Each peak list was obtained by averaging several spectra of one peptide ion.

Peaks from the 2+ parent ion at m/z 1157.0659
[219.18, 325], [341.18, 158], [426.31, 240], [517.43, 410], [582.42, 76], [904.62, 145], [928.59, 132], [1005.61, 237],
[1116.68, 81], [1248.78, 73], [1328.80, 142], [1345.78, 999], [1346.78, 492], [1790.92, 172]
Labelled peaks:
517.43 → y5
904.62 → y9
1005.61 → y10 +T
1248.78 → y12 +DQ
1345.78 → y13 +P
1790.92 → y17
1116.68 → y11-NH3
1328.80 → y13-NH3
219.18 → a2
582.42 → a5
1346.78 → y13 iso1
Candidate sequences: {"VFLYSNDEPDQTNSSVVTLGK": "highly likely, 90%"}
Mods: none | Elemental formula: C101H157N25O37 | Intensity explained: 86% | Bond coverage: 6 of 20 | Residues the ladder does not order: V1-Y4, S5-E8, D10-Q11, N13-V16, V17-K21

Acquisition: Sample: Zea mays. Fragmentation by HCD. MS2 resolution: low (0.5 m/z tolerance).